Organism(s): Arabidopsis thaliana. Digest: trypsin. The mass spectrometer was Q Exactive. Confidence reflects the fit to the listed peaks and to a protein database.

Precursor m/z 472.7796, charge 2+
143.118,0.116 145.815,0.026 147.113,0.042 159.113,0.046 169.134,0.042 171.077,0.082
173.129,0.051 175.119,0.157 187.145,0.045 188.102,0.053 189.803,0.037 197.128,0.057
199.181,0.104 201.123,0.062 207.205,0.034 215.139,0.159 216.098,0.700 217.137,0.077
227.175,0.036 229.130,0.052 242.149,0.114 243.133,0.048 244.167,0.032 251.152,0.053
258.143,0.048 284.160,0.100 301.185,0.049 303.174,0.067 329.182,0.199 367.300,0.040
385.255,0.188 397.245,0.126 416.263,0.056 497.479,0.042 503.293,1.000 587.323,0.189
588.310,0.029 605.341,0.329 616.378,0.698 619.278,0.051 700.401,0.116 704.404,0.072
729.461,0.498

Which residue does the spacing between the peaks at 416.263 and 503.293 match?
Delta = 87.030; match: serine (S) (residue mass 87.032).

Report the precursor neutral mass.
Mass (neutral) 943.545 Da, computed as (m/z − 1.00728) × 2.

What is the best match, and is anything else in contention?
TNLISAVAR
Match probability: 0.99

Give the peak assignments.
ion	m/z
internal-IS-CO	173.129
y1	175.119
a2	188.102
internal-LI-CO	199.181
internal-IS	201.123
b2	216.098
internal-LI	227.175
y2-NH3	229.130
internal-AVA	242.149
internal-SAV	258.143
a3	301.185
b3	329.182
y4	416.263
y5	503.293
y6	616.378
y7	729.461

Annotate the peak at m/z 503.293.
The ion y5 accounts for m/z 503.293: the last 5 residues (SAVAR), charge 1+.

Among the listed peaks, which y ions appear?
y1, y4, y5, y6 and y7.